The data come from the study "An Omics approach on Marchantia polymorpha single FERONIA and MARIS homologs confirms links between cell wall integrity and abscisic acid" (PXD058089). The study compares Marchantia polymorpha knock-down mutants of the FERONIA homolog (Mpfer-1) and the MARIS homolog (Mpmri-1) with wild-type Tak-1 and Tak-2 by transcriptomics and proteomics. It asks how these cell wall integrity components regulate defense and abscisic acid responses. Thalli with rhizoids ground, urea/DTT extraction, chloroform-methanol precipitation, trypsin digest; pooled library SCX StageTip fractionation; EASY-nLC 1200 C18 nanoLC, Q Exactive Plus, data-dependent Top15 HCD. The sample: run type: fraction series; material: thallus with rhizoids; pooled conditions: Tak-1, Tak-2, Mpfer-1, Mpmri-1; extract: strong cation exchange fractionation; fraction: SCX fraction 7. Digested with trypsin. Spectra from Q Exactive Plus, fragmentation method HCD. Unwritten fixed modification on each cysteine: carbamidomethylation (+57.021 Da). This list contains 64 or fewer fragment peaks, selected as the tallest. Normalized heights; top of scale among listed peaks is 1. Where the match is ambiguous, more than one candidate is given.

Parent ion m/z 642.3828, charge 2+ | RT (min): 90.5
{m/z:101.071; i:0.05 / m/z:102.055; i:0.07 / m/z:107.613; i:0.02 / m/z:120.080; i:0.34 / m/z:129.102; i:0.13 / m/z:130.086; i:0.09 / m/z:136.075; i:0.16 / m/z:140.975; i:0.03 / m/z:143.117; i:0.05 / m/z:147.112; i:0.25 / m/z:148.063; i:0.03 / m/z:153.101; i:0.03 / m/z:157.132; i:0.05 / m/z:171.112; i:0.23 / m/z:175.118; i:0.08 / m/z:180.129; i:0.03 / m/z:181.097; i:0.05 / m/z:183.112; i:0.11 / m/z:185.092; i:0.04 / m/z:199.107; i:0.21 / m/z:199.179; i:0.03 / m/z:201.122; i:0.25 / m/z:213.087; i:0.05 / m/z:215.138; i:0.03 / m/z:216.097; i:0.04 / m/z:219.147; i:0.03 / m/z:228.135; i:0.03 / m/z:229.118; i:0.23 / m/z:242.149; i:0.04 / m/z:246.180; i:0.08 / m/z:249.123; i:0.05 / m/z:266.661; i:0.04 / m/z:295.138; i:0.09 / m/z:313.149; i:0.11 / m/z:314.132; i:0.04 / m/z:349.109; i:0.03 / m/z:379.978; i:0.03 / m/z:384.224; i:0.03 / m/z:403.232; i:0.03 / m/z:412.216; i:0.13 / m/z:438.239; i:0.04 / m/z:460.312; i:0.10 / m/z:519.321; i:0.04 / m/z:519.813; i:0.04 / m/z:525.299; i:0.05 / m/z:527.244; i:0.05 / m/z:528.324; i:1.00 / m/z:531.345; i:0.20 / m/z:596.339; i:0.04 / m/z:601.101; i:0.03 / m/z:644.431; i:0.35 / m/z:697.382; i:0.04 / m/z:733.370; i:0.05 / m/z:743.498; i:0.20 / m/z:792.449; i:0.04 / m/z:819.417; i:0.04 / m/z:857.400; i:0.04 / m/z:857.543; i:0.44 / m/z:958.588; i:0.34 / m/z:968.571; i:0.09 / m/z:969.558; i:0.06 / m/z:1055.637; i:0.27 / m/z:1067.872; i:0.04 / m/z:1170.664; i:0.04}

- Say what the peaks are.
  y1-H2O 129.102; y1-NH3 130.086; y1 147.112; int(PT-CO) 171.112; int(PT-H2O) 181.097; int(DP-CO) 185.092; int(PT) 199.107; a2 201.122; int(DP) 213.087; int(TL) 215.138; int(TN) 216.097; b2 229.118; y2 246.180; int(PTN-H2O) 295.138; int(PTN) 313.149; int(DPT) 314.132; int(PTNV) 412.216; y4 460.312; y10-H2O^2+ 519.321; y10-NH3^2+ 519.813; int(PTNVI) 525.299; y10^2+ 528.324; y5 531.345; int(PTNVIA) 596.339; y6 644.431; y7 743.498; y8 857.543; y9 958.588; y10 1055.637; y11 1170.664

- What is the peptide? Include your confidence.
  IDPTNVIATLVK
ID confidence: 99%

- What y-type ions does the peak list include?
  y1, y2, y4, y5, y6, y7, y8, y9, y10 and y11.

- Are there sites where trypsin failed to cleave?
  No.